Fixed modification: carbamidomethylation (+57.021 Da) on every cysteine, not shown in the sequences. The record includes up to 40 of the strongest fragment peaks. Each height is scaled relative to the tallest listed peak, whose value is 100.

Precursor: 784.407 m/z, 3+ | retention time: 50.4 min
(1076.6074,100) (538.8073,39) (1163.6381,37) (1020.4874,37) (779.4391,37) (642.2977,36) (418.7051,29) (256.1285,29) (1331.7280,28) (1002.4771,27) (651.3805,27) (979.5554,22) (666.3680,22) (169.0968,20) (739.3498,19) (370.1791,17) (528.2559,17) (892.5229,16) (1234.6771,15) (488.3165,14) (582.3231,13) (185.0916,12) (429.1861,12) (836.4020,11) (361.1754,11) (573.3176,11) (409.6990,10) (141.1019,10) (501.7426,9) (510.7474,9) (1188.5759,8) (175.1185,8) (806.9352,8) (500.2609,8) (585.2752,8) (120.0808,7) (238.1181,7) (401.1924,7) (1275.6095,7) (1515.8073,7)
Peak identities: 175.12: y1 | 488.32: y4 | 651.38: y5 | 779.44: y6 | 892.52: y7 | 979.56: y8 | 1076.61: y9 | 538.81: y9++ | 1163.64: y10 | 582.32: y10++ | 1234.68: y11 | 1331.73: y12 | 666.37: y12++ | 1515.81: y14 | 806.94: y15++ | 429.19: b4 | 528.26: b5 | 585.28: b6 | 642.30: b7 | 739.35: b8 | 370.18: b8++ | 836.40: b9 | 418.71: b9++ | 1020.49: b11 | 510.75: b11++ | 1188.58: b13 | 1275.61: b14 | 573.32: y10-H2O++ | 361.18: b8-H2O++ | 409.70: b9-H2O++ | 1002.48: b11-H2O | 501.74: b11-H2O++ | 401.19: a4 | 500.26: a5 | 141.10: internal-PA-CO | 169.10: internal-PA | 185.09: internal-PS | 238.12: internal-SPA-H2O | 256.13: internal-SPA | 120.08: immonium F
Candidate: SFGHVGGPPPSPASPSIQYSILR (confident)
Modifications: none; Molecular formula: C107H163N29O31; Calculated mass: 2350.2070 Da; Explained intensity: 100%; Protein: Reticulon-1 (RTN1, Q16799); Protein positions: 433-455; Species: Homo sapiens; Residues the ladder does not order: S1-H4, P10-S11, S20-L22

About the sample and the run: Organism(s): Homo sapiens. Fragmentation by HCD.